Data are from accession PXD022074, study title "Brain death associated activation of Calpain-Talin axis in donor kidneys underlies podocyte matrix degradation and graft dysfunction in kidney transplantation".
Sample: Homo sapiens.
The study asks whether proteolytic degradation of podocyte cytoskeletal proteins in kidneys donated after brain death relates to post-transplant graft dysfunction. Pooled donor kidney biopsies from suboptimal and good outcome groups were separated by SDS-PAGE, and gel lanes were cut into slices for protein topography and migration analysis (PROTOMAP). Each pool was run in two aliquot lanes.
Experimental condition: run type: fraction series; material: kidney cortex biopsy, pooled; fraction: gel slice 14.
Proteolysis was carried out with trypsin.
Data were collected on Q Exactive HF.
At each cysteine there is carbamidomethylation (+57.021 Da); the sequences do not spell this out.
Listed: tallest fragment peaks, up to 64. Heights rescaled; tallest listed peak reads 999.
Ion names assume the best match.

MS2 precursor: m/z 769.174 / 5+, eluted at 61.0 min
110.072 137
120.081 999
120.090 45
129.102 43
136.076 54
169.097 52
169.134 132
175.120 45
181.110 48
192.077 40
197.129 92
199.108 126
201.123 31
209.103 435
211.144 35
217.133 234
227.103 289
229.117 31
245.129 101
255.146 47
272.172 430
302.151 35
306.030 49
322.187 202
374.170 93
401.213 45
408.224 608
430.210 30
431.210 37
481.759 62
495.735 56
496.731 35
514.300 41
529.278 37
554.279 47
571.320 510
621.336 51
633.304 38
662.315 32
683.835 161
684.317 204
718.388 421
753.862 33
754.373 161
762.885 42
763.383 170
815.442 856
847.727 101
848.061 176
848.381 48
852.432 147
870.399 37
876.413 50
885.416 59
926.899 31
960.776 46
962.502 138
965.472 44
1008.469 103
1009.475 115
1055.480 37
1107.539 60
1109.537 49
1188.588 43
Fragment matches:
175.12,y1 +R
272.17,y2 +P
401.21,y3 +E
514.30,y4 +L
571.32,y5 +G
718.39,y6 +F
815.44,y7 +P
408.22,y7^2
962.50,y8 +F
481.76,y8^2
1188.59,y10 +PE
209.10,b2 +AH
322.19,b3 +L
684.32,b6 +M(+15.99)SQ
965.47,b9 +PLA
633.30,b11^2 +YH
683.84,b12^2 +T
926.90,b16^2
847.73,b22^3
885.42,b23^3 +L
960.78,b25^3 +PE
255.15,y2-NH3
181.11,a2
199.11,int TP
201.12,int ID-CO
211.14,int PL
217.13,int FP-CO
227.10,int PE
229.12,int ID
245.13,int FP
302.15,int PFG
374.17,int PEF
110.07,immonium H
120.08,immonium F
136.08,immonium Y
848.06,b22^3 M+1
What it could be:
1. AHLM(+15.99)SQPLAYHTPDCNKQGFIDLPEFPFGLEPR [high, 99%]
Mods: oxidation on M4
Theoretical neutral mass: 3840.8392 Da
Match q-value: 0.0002
Neutral mass: 3840.834 Da